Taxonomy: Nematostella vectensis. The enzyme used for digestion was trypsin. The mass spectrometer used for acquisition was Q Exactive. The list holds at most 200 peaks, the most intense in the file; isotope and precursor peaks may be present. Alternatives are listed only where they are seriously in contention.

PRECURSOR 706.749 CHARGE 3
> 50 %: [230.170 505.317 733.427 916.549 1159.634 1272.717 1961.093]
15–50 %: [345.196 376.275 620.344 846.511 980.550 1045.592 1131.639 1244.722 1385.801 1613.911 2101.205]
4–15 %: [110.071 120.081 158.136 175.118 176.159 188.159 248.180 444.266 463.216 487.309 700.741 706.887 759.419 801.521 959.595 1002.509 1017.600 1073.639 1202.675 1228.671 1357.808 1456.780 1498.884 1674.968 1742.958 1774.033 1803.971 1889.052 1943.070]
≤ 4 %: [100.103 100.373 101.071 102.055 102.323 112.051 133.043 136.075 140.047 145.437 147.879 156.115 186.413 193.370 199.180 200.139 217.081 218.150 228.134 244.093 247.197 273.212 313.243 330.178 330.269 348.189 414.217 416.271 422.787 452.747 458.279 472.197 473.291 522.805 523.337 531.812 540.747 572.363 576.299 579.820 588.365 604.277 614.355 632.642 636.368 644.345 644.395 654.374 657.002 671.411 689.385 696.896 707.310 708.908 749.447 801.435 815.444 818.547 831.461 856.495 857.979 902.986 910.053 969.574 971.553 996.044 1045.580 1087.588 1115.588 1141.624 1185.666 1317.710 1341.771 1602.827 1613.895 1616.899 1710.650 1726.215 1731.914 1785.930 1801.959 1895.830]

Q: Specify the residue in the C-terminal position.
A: K (lysine).

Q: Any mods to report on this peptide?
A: Yes. To report: a TMT 6/10/11-plex tag on the N-terminus, a TMT 6/10/11-plex tag on K3 and a TMT 6/10/11-plex tag on K12.

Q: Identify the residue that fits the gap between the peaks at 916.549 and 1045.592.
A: The gap amounts to 129.043; the matching residue is glutamate (E) at residue mass 129.043.

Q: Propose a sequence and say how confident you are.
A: [TMT6plex]-DVK[TMT6plex]DENIILDEK[TMT6plex] [almost certain]

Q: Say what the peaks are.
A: Imm-E at 102.055, int. NI-CO at 200.139, int. NI at 228.134, intact tag at 230.170, int. EN at 244.093, b1 at 345.196, y1 at 376.275, a2 at 416.271, b2 at 444.266, int. K[TMT6plex]D at 473.291, y2-H2O at 487.309, y2 at 505.317, int. VK[TMT6plex]D at 572.363, y3 at 620.344, prec-H2O+++ at 700.741, y4 at 733.427, b3 at 801.521, y5 at 846.511, b4 at 916.549, y6 at 959.595, a5 at 1017.600, b5 at 1045.592, y7 at 1073.639, a6 at 1131.639, b6-H2O at 1141.624, b6 at 1159.634, y8 at 1202.675, a7 at 1244.722, b7 at 1272.717, y9 at 1317.710, a8 at 1357.808, b8 at 1385.801, b9 at 1498.884, b10 at 1613.911, y10 at 1674.968, b11 at 1742.958, y11 at 1774.033

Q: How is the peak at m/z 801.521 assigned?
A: The peak at m/z 801.521 comes from b3, that is, the first 3 residues (DVK), charge 1+.

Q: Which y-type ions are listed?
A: y1, y2, y3, y4, y5, y6, y7, y8, y9, y10 and y11.

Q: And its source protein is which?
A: Protein kinase domain-containing protein (NEMVEDRAFT_v1g140376, A7T0G6), residues 137 to 148.